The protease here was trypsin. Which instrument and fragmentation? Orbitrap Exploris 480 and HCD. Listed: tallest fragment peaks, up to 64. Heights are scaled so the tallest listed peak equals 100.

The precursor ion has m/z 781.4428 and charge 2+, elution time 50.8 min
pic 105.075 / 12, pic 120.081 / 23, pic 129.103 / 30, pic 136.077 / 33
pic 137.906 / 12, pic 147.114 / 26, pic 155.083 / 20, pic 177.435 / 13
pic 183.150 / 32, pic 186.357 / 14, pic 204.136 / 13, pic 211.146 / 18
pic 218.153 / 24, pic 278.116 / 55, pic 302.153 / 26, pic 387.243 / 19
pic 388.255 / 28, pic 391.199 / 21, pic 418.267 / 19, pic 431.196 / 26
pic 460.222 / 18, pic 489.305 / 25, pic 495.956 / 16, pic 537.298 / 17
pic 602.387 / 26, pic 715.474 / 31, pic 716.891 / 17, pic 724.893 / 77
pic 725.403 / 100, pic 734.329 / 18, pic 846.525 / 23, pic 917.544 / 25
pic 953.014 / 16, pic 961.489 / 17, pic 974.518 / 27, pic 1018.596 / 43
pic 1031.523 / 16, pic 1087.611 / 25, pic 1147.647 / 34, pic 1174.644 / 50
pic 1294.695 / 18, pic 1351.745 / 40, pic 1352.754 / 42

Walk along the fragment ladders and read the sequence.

Precursor neutral mass is 1560.871 Da (m/z 781.4428, charge state 2+).

The y ions, taken from the C-terminus, build up from water plus a proton (19.018):
y1 147.114: +128.096 = K
y2 218.153: +71.039 = A
y4 418.267: +200.114 = perhaps L/I + S, or T + V (order unknown)
y5 489.305: +71.038 = A
y6 602.387: +113.082 = L/I
y7 715.474: +113.087 = L/I
y8 846.525: +131.051 = M
y9 917.544: +71.019 = A
y10 1018.596: +101.052 = T
y11 1147.647: +129.051 = E
y13 1351.745: +204.098 = perhaps F + G (order unknown)
From the last y ion up to MH+: 210.13 = perhaps L/I + P (order unknown)

That gives <210.13><204.098>ETAMLLA<200.114>AK; these steps do not settle the rest. L = Leu or Ile.

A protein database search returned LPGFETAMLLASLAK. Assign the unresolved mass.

LP weighs 210.137, for the gap of 210.13.
GF weighs 204.090, for the gap of 204.098.
SL weighs 200.116, for the gap of 200.114.
Its calculated mass is 1560.859 Da, and the precursor gives 1560.871.

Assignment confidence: very strong, 99%
Ion assignments: immonium F at 120.08, y1-18 at 129.10, y1 at 147.11, PG internal at 155.08, a2 at 183.15, b2 at 211.15, y2 at 218.15, PGF internal at 302.15, y4 at 418.27, PGFE internal at 431.20, y5 at 489.31, y6 at 602.39, y7 at 715.47, y14^2 at 724.89, y8 at 846.53, y9 at 917.54, y10 at 1018.60, y11 at 1147.65, y12 at 1294.70, y13 at 1351.75, y13+i at 1352.75